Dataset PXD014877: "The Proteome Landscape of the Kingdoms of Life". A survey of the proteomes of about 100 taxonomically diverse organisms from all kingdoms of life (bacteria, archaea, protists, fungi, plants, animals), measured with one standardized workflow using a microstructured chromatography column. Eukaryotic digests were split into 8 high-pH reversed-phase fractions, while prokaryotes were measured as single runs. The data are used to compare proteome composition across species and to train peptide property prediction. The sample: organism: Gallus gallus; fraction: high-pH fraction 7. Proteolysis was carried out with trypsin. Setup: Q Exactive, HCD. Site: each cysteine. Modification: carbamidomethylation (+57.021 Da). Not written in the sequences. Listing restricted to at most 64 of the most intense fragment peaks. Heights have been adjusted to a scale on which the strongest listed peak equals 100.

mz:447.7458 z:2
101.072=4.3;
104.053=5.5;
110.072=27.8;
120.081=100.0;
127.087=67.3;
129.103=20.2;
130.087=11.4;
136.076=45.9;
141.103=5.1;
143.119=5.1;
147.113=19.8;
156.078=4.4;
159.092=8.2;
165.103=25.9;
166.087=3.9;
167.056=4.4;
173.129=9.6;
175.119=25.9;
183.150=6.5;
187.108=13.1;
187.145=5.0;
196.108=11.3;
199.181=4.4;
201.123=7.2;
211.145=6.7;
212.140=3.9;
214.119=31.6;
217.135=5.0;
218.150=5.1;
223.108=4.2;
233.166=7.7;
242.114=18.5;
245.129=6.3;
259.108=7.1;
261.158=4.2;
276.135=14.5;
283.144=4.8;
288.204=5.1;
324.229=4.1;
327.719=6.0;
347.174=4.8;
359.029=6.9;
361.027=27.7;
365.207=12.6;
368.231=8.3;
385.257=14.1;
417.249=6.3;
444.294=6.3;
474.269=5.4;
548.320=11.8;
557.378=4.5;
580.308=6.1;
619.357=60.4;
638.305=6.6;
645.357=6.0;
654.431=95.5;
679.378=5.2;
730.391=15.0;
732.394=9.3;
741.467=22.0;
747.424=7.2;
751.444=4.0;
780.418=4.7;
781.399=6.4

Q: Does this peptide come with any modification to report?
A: No modification to report.

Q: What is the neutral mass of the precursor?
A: By the relation M = (m/z − 1.00728) × 2, M is 893.477 Da.

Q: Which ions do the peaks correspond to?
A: 175.119 y1 | 288.204 y2 | 385.257 y3 | 548.320 y4 | 619.357 y5 | 747.424 y6 | 276.135 b2 | 347.174 b3 | 368.231 y3-NH3 | 730.391 y6-NH3 | 259.108 b2-NH3 | 101.072 imm(Q) | 120.081 imm(F) | 136.076 imm(Y)

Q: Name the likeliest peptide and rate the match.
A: {"FQAYPLR": "firm, 99%"}